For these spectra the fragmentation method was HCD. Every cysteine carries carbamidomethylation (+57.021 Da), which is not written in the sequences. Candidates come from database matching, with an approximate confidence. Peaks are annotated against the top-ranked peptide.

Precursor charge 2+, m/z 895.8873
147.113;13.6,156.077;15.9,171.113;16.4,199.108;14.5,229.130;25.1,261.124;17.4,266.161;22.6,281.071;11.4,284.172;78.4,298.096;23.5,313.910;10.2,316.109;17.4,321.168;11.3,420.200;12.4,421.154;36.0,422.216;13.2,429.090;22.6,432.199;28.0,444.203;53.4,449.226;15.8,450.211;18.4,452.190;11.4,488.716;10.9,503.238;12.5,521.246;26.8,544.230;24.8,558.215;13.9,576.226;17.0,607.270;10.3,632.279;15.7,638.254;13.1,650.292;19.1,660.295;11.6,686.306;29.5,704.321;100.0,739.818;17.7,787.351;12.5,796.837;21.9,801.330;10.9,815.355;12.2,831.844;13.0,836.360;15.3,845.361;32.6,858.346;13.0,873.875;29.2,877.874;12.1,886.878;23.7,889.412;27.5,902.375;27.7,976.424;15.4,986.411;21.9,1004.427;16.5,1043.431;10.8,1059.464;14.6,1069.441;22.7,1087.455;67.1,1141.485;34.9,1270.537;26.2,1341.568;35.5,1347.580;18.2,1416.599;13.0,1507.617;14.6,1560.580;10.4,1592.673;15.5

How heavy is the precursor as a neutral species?
With 1.00728 as the proton mass, (m/z − 1.00728) × 2 = 1789.760 Da.

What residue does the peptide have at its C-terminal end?
The residue is lysine (K).

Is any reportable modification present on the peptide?
Negative.

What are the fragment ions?
- 147.113: y1
- 171.113: a2
- 199.108: b2
- 261.124: PY internal
- 266.161: y2-H2O
- 284.172: y2
- 298.096: CH internal
- 420.200: PGGHA internal
- 421.154: PYC internal
- 422.216: a5
- 432.199: b5-H2O
- 444.203: y3
- 450.211: b5
- 503.238: b6-H2O
- 521.246: b6
- 544.230: b11^2
- 558.215: PYCH internal
- 607.270: y4
- 632.279: b7-H2O
- 650.292: b7
- 704.321: y5
- 739.818: y12^2
- 787.351: b8
- 796.837: y14^2
- 815.355: y6-NH3
- 836.360: y15-H2O^2
- 845.361: y15^2
- 886.878: prec-H2O^2
- 889.412: y7
- 902.375: b9
- 986.411: y8-H2O
- 1004.427: y8
- 1059.464: a11
- 1069.441: b11-H2O
- 1087.455: b11
- 1141.485: y9
- 1270.537: y10
- 1341.568: y11
- 1347.580: b13
- 1507.617: b14
- 1592.673: y14

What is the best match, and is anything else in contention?
TPGGHAEHDGQPYCHK (very high)

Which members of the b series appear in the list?
b2, b5, b6, b7, b8, b9, b11, b13 and b14.

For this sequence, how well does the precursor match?
theoretical_mz=895.8868; error=+0.5 ppm.